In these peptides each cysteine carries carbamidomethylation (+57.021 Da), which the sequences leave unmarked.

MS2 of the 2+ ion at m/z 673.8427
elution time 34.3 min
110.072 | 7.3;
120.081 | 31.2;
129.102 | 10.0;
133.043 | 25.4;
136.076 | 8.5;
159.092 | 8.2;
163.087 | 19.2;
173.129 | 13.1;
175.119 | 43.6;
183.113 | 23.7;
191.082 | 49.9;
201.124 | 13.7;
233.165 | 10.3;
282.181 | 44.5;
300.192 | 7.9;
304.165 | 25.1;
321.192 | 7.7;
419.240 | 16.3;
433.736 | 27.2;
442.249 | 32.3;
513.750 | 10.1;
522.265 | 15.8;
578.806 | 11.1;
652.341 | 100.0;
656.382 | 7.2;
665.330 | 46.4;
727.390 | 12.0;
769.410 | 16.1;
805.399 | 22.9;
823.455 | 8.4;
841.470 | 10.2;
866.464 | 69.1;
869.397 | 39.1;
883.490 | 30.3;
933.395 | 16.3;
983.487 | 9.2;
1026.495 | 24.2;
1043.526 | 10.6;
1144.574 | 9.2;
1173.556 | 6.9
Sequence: [+43.0058]-FICPPNRPFR (probable, 90%)
Mods: carbamylation on the N-terminus
Chemical formula: C61H91N19O14S
Precursor error: -0.4 ppm
From protein: Prolow-density lipoprotein receptor-related protein 1 (Lrp1, Q91ZX7)
Location: 3694-3703
Protein's organism: Mus musculus
Precursor neutral mass: 1345.671 Da
Residues the ladder does not order: P4-R7, P8-F9
Annotation: y1 +R (175.12), y3 +PF (419.24), y7 (883.49), y7^2 (442.25), y8 +C (1043.53), y8^2 (522.27), y9^2 +I (578.81), b1 +[+43.0058]-F (191.08), b2 +I (304.17), y6-17 (769.41), y7-17 (866.46), y7-17^2 (433.74), y8-17 (1026.50), y8-17^2 (513.75), a1 (163.09), parent-17^2 (665.33), imm(F) (120.08), imm(C(cam)) (133.04)

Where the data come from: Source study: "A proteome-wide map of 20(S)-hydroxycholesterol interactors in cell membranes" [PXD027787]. Organism: Mus musculus. A biotinylated, photoreactive chemoproteomics probe mimicking the osteogenic oxysterol 20(S)-hydroxycholesterol was used to map its protein interactors in membranes of living mouse fibroblasts. Probe pulldowns with competition by 20(S)-hydroxycholesterol and related sterols were quantified by TMT multiplexing or label-free analysis. Sample conditions: strain: NIH3T3; material: cell lysate; extract: biotinylated 20(S)-hydroxycholesterol probe pulldown. Digestion of the proteins employed trypsin. Tandem mass spectra were obtained by HCD.